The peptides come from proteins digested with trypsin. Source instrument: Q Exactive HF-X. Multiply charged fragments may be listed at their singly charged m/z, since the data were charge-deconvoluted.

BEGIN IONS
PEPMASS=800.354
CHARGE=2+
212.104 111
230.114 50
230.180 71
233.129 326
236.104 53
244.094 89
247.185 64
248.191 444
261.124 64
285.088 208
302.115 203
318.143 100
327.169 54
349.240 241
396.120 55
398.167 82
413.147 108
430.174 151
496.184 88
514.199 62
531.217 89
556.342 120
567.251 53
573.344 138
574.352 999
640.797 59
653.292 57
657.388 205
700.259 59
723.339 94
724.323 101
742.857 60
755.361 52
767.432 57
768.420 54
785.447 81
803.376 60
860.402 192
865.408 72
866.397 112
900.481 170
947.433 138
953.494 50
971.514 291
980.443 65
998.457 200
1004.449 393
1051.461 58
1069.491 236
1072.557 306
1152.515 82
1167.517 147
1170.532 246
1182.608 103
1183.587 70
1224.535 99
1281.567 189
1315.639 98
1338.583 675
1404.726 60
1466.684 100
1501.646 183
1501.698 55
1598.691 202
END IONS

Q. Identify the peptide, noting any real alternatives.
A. WDQTADQT[Phospho]PGATPK[Label:2H(4)] - confident

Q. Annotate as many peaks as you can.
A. y2 (248.191) | y3 (349.240) | y6 (574.352) | y7 (755.361) | y9 (998.457) | y10 (1069.491) | y11 (1170.532) | b2 (302.115) | b3 (430.174) | b4 (531.217) | y2-18 (230.180) | y6-18 (556.342) | y7-98 (657.388) | y8-98 (785.447) | y8-18 (865.408) | y8-17 (866.397) | y9-98 (900.481) | y9-18 (980.443) | y10-98 (971.514) | y11-98 (1072.557) | y12-17 (1281.567) | y12-18^2 (640.797) | y13-98 (1315.639) | b3-17 (413.147) | b4-17 (514.199) | b6-17 (700.259) | int QT-18 (212.104) | int QT (230.114) | int DQ (244.094) | int PGAT (327.169)

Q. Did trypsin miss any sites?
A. No, none.